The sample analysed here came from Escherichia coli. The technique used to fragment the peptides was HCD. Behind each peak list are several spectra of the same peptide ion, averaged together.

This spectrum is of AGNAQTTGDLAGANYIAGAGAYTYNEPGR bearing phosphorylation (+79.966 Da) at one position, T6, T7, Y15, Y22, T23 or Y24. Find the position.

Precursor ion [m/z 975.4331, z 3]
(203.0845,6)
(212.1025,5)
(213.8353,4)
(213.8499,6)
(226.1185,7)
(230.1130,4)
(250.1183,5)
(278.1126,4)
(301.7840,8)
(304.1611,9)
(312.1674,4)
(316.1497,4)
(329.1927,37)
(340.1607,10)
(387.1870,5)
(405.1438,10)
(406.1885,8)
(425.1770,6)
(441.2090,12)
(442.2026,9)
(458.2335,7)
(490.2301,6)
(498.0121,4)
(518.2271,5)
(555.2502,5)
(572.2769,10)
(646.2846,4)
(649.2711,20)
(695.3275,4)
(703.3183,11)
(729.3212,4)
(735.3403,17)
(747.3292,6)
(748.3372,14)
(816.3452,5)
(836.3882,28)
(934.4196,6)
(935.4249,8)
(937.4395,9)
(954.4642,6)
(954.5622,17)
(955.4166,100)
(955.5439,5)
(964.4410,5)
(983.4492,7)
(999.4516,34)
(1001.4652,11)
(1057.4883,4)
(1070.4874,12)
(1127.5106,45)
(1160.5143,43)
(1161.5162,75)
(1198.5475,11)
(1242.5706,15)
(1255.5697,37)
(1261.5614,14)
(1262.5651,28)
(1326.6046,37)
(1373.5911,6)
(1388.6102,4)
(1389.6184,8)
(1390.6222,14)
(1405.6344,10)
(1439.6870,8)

So it is Y15: AGNAQTTGDLAGANY(ph)IAGAGAYTYNEPGR. The evidence from y10 at 1127.5106, y12 at 1255.5697 and y13 at 1326.6046 fits Y15 and not Y22. Modification at Y15 explains b9 at 816.3452, b12 at 1057.4883 and b14 at 1242.5706; modification at T7 does not. Ion evidence (y10 at 1127.5106, y12 at 1255.5697 and y13 at 1326.6046) fits Y15, not T23.

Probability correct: 99%
Peak annotations:
mz,ion
212.1025,internal QT-H2O
230.1130,internal QT
250.1183,internal YN-CO
278.1126,internal YN
312.1674,y3-NH3
329.1927,y3
387.1870,internal TGDL
425.1770,b5-NH3
441.2090,y4-NH3
442.2026,b5
458.2335,y4
555.2502,y5-NH3
572.2769,y5
735.3403,y6
816.3452,b9
836.3882,y7
983.4492,b11-NH3
999.4516,y8
1057.4883,b12
1070.4874,y9
1127.5106,y10
1198.5475,y11
1242.5706,b14
1255.5697,y12
1326.6046,y13
1389.6184,y27-H2O^2
1439.6870,y14